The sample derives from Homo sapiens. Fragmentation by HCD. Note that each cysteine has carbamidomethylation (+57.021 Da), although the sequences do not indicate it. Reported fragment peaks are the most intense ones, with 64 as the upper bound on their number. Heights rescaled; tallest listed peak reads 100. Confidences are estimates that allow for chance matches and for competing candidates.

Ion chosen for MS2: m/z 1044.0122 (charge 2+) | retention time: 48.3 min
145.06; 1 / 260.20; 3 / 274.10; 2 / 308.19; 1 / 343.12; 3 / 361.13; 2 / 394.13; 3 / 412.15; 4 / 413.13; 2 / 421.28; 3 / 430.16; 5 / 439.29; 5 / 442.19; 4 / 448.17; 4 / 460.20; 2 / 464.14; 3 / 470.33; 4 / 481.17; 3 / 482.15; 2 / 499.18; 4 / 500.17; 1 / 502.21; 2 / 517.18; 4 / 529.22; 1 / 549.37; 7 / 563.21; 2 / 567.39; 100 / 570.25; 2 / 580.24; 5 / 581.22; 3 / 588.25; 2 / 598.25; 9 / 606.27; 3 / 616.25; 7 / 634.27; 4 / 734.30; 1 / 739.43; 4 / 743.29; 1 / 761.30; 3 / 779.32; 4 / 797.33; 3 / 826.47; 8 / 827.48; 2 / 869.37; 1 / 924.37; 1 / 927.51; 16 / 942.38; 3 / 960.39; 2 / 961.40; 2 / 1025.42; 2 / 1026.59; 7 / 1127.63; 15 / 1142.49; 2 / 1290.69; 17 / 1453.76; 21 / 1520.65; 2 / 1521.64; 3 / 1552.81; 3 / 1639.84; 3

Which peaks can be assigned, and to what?
567.39 y5, 1453.76 y13, 1290.69 y12, 927.51 y9, 1127.63 y11, 826.47 y8, 1026.59 y10, 616.25 b7-H2O, 430.16 b5-H2O, 779.32 b8-H2O, 517.18 b6-H2O, 470.33 y4, 634.27 b7, 739.43 y7, 448.17 b5, 1639.84 y15, 421.28 int(PPLL), 797.33 b8, 942.38 b9-H2O, 260.20 y2, 1552.81 y14, 606.27 a7, 1142.49 b11-H2O, 361.13 int(SN(deam)GT), 274.10 int(N(deam)GT), 961.40 b9 13C, 960.39 b9, 145.06 int(SG), 308.19 int(PPL)

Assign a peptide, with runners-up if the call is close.
SSN(deam)GTSVYYTVTSGDPPLLK
Certainty: 0.99
Other contenders: none close

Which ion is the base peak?
That peak, m/z 567.39, is y5: the last 5 residues (PPLLK), charge 1+.

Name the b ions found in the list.
b5, b7, b8 and b9.

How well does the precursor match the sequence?
Since the calculated m/z is 1044.0126, the error works out to -0.4 ppm.

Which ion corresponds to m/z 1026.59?
The signal at m/z 1026.59 corresponds to y10, namely the last 10 residues (VTSGDPPLLK), charge 1+.